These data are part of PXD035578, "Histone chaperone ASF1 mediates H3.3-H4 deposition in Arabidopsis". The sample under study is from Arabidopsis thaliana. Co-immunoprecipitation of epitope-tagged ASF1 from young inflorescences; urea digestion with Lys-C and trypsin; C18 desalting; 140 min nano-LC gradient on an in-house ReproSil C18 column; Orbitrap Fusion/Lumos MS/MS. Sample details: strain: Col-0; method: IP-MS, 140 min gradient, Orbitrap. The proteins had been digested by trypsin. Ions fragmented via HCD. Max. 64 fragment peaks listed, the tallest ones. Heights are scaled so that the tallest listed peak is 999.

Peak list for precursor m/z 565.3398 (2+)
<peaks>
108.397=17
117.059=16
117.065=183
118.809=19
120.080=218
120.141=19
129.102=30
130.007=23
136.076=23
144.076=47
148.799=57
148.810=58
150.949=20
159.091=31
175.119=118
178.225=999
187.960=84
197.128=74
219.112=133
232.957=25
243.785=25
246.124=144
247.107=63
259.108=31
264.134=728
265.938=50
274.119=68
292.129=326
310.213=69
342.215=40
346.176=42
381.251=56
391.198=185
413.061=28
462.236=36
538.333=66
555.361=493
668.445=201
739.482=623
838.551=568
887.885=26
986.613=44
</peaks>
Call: [+57.0215]-SFVALPVIAR 0.70
Precursor neutral mass: 1128.665 Da
Explained peaks:
- 117.065: a1
- 120.080: F immonium
- 175.119: y1
- 197.128: internal PV
- 264.134: a2
- 274.119: b2-H2O
- 292.129: b2
- 310.213: internal LPV
- 342.215: y3-NH3
- 381.251: internal VALP
- 391.198: b3
- 462.236: b4
- 538.333: y5-NH3
- 555.361: y5
- 668.445: y6
- 739.482: y7
- 838.551: y8